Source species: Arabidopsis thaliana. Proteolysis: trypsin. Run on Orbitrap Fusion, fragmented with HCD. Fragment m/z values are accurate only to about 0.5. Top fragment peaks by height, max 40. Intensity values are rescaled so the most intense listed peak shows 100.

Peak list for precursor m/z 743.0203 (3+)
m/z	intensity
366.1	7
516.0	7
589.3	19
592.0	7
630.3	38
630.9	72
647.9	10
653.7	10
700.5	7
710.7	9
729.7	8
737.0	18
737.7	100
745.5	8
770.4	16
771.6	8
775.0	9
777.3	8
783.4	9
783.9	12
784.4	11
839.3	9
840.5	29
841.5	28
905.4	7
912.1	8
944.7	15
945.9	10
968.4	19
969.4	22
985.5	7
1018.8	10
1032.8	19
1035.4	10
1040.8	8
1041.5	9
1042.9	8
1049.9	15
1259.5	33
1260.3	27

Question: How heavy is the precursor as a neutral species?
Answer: Using (m/z − 1.00728) × 3, the mass is 2226.039 Da.

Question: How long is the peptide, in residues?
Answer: Its length is 19 residues.

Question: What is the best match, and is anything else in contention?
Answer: KPNATQEAKPQEQDEEQEK
Posterior probability: 99%

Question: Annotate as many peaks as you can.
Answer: 630.3: y10^2+, 1259.5: y10, 840.5: b8, 1260.3: y10 isotope, 968.4: b9, 737.0: precursor-H2O^3+, 1049.9: y18^2+, 944.7: y16^2+, 783.4: b14^2+, 839.3: b15-NH3^2+ or b15-H2O^2+, 729.7: y12^2+, 777.3: y6, 905.4: y7, 700.5: y18^3+

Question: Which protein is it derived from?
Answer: GDP-mannose transporter GONST3 (GONST3, Q9S845), residues 329 to 347.

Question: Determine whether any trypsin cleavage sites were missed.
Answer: No missed sites.

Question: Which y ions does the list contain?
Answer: y6, y7, y10, y12, y16 and y18.

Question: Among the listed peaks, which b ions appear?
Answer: b8, b9 and b14.